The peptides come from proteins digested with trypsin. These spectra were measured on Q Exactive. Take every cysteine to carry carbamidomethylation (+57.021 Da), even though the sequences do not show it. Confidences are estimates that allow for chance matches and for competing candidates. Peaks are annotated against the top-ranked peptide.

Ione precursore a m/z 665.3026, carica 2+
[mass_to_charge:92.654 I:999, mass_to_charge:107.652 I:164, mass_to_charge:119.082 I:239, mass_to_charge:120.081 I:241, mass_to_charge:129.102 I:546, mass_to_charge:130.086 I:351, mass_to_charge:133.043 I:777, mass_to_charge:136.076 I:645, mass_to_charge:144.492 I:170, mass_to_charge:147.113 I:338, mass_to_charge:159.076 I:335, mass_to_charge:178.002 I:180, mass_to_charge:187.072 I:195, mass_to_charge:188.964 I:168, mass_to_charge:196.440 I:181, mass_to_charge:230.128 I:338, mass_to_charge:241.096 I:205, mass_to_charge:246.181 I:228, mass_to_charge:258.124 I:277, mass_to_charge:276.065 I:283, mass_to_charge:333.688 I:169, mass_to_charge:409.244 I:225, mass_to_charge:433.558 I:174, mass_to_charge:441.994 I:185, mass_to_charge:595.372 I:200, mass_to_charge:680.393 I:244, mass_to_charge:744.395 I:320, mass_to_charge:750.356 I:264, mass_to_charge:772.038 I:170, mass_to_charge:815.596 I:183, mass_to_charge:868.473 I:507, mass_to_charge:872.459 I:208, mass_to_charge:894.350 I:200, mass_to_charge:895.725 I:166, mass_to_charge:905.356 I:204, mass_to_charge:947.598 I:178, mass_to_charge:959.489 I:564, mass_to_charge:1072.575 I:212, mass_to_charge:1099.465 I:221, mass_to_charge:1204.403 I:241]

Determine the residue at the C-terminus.
That is lysine (K).

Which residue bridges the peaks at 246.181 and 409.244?
The difference is 163.063, which corresponds to tyrosine (Y), residue mass 163.063.

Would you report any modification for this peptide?
Nope.

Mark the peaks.
immonium C(cam) at 133.043; immonium Y at 136.076; y1-H2O at 129.102; y8 at 868.473; y1-NH3 at 130.086; y1 at 147.113; a2 at 159.076; y6 at 680.393; y2 at 246.181; y3 at 409.244; b2 at 187.072

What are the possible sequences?
DACDTSLSAYVK
Confidence: 99%
Next best: none